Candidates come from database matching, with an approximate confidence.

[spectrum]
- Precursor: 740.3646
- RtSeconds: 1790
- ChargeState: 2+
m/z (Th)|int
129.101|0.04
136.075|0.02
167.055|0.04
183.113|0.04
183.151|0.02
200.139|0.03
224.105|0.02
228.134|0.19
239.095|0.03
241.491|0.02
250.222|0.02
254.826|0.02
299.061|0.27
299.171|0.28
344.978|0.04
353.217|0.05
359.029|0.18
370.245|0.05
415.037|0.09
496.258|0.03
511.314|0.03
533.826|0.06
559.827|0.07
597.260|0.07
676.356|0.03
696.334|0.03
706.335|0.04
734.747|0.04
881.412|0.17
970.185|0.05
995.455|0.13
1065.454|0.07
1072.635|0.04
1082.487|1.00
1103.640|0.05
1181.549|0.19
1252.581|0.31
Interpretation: INAVSNGQVRGDSY (almost certain)
Mods: none
Calculated monoisotopic mass: 1478.7114 Da
Precursor mass error: +2.2 ppm
Matched intensity: 64%
Protein: Transmembrane protein 50A (TMEM50A, O95807)
Protein's organism: Homo sapiens
Measured neutral mass: 1478.715 Da
Identified fragments:
597.260: y5
696.334: y6
881.412: y8
995.455: y9
1082.487: y10
1181.549: y11
1252.581: y12
228.134: b2
299.171: b3
1065.454: y10-NH3
200.139: a2
136.075: Imm-Y

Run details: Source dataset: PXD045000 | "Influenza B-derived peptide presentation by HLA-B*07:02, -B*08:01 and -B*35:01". Material from Homo sapiens was analysed. Conditions of this sample: strain: C1R.B*07:02; material: B-lymphoblastoid cells; genotype: transfected with HLA-B*07:02; treatment: uninfected; extract: HLA class I peptides immunopurified with W6/32 antibody; fraction: pool 8. Protease digestion: not performed. For these measurements the instrument was Q Exactive.